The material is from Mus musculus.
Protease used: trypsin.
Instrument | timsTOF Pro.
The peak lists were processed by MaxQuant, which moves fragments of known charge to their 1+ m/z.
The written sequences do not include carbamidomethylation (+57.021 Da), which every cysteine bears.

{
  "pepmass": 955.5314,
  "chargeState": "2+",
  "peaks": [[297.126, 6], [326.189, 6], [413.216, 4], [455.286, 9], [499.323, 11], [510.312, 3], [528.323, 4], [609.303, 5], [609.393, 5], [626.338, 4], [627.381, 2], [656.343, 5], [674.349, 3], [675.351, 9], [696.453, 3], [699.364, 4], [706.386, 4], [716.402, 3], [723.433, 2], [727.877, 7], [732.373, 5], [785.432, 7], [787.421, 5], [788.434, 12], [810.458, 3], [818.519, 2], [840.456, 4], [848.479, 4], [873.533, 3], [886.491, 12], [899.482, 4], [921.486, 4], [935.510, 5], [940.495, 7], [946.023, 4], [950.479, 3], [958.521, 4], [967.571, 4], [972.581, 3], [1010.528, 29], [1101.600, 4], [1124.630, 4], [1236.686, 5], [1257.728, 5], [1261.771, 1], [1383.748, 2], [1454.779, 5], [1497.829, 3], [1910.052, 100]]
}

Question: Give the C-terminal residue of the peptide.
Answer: Arginine (R)

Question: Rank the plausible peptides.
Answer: LTQLAM[+15.9949]LLAEIANVTHR - confident, 99%

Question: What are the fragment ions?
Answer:
* 609.303 = y5-NH3
* 626.338 = y5
* 656.343 = b6-H2O
* 674.349 = b6
* 810.458 = y7
* 848.479 = y15^2+
* 921.486 = y8-H2O
* 1010.528 = y9
* 1236.686 = y11
* 1383.748 = y12
* 1454.779 = y13
* 1497.829 = b14
* 1910.052 = parent

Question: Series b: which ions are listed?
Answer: b6 and b14.

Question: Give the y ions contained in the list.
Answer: y5, y7, y9, y11, y12, y13 and y15.

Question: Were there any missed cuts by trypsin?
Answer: No site was missed.